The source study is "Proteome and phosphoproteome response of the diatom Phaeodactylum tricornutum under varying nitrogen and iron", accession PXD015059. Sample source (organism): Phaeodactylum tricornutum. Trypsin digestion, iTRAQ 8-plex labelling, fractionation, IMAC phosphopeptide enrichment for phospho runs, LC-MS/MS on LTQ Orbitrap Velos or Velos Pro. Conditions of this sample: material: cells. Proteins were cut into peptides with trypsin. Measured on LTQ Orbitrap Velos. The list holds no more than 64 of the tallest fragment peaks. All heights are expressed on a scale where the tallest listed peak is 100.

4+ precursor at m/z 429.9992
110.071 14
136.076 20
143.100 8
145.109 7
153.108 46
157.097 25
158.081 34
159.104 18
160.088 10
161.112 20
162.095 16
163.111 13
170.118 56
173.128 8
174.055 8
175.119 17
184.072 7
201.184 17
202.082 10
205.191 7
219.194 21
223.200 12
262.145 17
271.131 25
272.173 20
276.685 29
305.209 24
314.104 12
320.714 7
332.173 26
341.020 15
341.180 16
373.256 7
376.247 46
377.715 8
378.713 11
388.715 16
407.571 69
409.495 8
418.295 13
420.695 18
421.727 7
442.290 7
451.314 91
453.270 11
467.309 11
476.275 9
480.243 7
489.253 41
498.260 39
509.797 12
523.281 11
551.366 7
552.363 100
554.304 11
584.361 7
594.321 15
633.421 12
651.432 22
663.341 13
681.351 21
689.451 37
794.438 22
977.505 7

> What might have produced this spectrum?
(+304.21)-AM(+15.99)ASINSAVTK(+304.21), probability 0.99

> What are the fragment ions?
552.363: y2; 451.314: y1; 376.247: b1; 276.685: y2++; 305.209: tag ion; 651.432: y3; 794.438: b5; 681.351: b4; 594.321: b3; 663.341: b4-H2O; 633.421: y3-H2O; 453.270: y6-H2O++; 523.281: b2; 977.505: b7-H2O

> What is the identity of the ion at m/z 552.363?
The peak at m/z 552.363 belongs to y2, i.e. the last 2 residues (TK), charge 1+.

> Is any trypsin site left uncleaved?
Count: 0.